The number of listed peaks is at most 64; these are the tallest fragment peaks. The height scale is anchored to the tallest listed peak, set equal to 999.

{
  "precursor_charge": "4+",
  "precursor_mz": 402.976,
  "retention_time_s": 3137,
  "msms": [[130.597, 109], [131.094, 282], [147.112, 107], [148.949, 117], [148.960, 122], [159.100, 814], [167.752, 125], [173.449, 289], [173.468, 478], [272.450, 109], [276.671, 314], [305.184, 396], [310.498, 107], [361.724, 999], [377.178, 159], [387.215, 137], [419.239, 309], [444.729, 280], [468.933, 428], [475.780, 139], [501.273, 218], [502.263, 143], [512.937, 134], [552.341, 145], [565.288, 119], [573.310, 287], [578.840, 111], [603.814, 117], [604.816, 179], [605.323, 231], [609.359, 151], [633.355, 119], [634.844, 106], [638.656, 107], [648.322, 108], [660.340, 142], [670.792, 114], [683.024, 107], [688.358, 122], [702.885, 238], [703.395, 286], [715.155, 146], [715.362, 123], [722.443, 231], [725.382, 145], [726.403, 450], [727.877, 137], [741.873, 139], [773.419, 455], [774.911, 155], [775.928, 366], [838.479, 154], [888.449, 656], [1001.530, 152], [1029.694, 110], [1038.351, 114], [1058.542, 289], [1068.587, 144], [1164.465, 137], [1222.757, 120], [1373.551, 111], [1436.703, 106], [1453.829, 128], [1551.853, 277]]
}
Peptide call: STRPNSLDIGKPPAR (prob. 99%)
Mods: none
Matched intensity: 53%
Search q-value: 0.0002
Protein match: DENN domain containing 4A (Dennd4a, E9Q8V6)
Observed mass: 1607.875 Da
Order not shown by the fragments: S1-T2, R3-N5, K11-A14
Annotated peaks: 159.100: z1, 276.671: z5^2, 305.184: z6^2, 361.724: z7^2, 387.215: c7^2, 419.239: z8^2, 444.729: c8^2, 468.933: z13^3, 475.780: z9^2, 501.273: c9^2, 552.341: z5, 573.310: c5, 609.359: z6, 660.340: c6, 702.885: z13^2, 722.443: z7, 726.403: c14^2, 773.419: c7, 838.479: z8+H, 888.449: c8, 1001.530: c9, 1058.542: c10

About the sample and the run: organism=Mus musculus. Experimental condition: run type: fraction series; strain: C57BL/6; material: hippocampus; extract: synaptosome fraction; treatment: DSSO cross-linking; fraction: SCX fraction 19. Cleaved with trypsin. Instrument: LTQ Orbitrap Elite (fragmentation by ETD).